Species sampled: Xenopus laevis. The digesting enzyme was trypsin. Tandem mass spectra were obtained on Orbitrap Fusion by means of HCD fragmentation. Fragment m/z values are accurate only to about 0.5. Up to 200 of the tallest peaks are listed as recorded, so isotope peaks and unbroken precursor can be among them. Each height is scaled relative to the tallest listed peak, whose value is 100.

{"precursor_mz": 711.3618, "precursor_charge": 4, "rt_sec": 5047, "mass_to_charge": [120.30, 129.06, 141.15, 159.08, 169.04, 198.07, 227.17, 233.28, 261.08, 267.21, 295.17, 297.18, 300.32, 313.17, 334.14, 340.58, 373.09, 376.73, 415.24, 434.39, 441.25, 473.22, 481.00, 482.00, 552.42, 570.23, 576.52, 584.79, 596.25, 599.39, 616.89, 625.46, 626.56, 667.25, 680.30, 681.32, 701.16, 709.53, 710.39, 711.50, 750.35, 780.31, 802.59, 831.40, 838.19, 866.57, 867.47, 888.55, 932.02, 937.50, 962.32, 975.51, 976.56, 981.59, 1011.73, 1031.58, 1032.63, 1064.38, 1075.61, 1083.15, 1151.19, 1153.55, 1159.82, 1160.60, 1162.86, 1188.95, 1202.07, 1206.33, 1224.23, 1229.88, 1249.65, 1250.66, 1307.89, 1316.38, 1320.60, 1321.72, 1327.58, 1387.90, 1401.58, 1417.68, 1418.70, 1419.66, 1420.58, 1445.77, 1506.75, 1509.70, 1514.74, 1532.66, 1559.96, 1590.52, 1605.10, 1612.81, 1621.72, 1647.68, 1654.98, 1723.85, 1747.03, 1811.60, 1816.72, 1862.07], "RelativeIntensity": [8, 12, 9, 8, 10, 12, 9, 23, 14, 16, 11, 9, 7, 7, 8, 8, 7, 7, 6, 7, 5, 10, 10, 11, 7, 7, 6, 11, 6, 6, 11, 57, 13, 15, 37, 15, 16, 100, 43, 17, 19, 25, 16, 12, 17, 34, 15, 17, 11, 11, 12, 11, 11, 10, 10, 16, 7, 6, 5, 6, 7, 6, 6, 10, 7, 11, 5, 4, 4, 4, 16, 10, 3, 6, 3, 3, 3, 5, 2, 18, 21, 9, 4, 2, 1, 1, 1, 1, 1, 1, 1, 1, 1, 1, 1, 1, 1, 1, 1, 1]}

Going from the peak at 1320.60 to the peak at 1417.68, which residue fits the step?
The interval measures 97.08 and matches proline (P), residue mass 97.05.

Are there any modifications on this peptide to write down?
None to report.

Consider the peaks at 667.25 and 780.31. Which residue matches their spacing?
For a gap of 113.06, the match is leucine or isoleucine (L/I), with residue mass 113.08.

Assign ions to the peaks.
680.30 (y6), 340.58 (y6^2), 937.50 (y8 +KE), 1249.65 (y11 +PTN), 625.46 (y11^2), 1320.60 (y12 +A), 1417.68 (y13 +P), 473.22 (y13^3), 802.59 (y15^2 +SV), 838.19 (y16^2 +A), 866.57 (y17^2 +G), 932.02 (y18^2 +M), 975.51 (y19^2 +S), 295.17 (b2 +FF), 667.25 (b5 +ADW), 334.14 (b5^2), 780.31 (b6 +L), 129.06 (y1-H2O), 750.35 (y14-NH3^2 or y14-H2O^2), 159.08 (imm W), 681.32 (y6 13C), 1250.66 (y11 13C)

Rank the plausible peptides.
FFADWLISMGASVPAPTNKEPPTHTK
Confidence: high
Not ruled out: none found

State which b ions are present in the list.
b2, b5 and b6.